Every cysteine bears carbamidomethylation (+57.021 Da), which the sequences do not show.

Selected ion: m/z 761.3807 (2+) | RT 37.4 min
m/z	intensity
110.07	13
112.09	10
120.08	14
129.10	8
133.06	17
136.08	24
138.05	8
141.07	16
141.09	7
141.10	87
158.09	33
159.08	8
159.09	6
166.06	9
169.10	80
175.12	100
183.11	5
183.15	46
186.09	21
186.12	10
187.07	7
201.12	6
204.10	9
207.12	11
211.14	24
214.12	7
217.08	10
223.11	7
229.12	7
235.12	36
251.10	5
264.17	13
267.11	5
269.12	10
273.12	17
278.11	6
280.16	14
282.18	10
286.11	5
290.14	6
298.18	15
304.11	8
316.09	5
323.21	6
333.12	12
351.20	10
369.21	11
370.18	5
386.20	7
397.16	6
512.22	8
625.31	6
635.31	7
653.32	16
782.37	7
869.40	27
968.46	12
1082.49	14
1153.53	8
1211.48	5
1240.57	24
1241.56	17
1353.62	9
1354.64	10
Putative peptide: APLSANVSESYLDR
Reliability: 99%
Competing matches: none in contention
Modifications: none
Backbone bonds with an ion: 10 of 13
Observed mass: 1520.747 Da
Order taken from the database: A1-P2, S10-L12
Peak labels: imm(R-NH3) (112.09), imm(Y) (136.08), int(SA-H2O) (141.07), a2 (141.10), y1-NH3 (158.09), int(SA) (159.08), b2 (169.10), y1 (175.12), int(LS-H2O) (183.11), int(PL-CO) (183.15), int(AN) (186.09), int(NV-CO) (186.12), int(LS) (201.12), int(PL) (211.14), int(NV) (214.12), int(SE) (217.08), int(SY-CO) (223.11), int(LD) (229.12), int(SY) (251.10), b3-H2O (264.17), y2-NH3 (273.12), int(PLS-H2O) (280.16), b3 (282.18), y2 (290.14), int(PLS) (298.18), int(SES) (304.11), b4-H2O (351.20), b4 (369.21), y3-NH3 (386.20), y5-H2O (635.31), y5 (653.32), y6 (782.37), y7 (869.40), y8 (968.46), y9 (1082.49), y11 (1240.57)

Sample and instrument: Peptides were generated by digestion with trypsin. The method of fragmentation was HCD.